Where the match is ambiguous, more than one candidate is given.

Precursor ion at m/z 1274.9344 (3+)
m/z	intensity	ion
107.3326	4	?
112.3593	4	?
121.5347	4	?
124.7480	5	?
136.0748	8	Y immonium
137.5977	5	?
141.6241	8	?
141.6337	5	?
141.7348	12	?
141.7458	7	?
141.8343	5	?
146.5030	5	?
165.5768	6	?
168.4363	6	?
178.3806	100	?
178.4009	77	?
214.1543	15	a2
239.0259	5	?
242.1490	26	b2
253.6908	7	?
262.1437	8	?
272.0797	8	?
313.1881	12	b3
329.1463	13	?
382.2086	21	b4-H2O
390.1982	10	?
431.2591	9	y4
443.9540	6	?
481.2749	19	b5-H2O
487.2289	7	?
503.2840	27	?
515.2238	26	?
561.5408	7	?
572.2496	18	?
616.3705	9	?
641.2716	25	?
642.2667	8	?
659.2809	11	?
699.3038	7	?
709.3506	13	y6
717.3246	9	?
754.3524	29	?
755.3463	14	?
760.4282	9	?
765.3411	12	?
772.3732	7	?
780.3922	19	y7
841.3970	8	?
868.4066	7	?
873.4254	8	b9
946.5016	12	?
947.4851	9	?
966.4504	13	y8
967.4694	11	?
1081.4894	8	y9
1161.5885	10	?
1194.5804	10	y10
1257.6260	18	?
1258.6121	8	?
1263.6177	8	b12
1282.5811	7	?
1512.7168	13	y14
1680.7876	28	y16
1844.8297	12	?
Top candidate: [Carbamidomethyl]-ALASVSGTEYQVGPTC[Carbamidomethyl]TTVYPASGSSIDWAYDNGIK - 0.40
Precursor neutral mass: 3821.781 Da

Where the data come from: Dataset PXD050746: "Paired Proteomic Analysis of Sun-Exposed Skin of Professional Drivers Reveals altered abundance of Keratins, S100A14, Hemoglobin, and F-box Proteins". Sample from Homo sapiens. Sample details: material: facial skin (microdermabrasion sample). Proteins were subjected to digestion with trypsin. MS/MS on Orbitrap Fusion Lumos, fragmentation by HCD.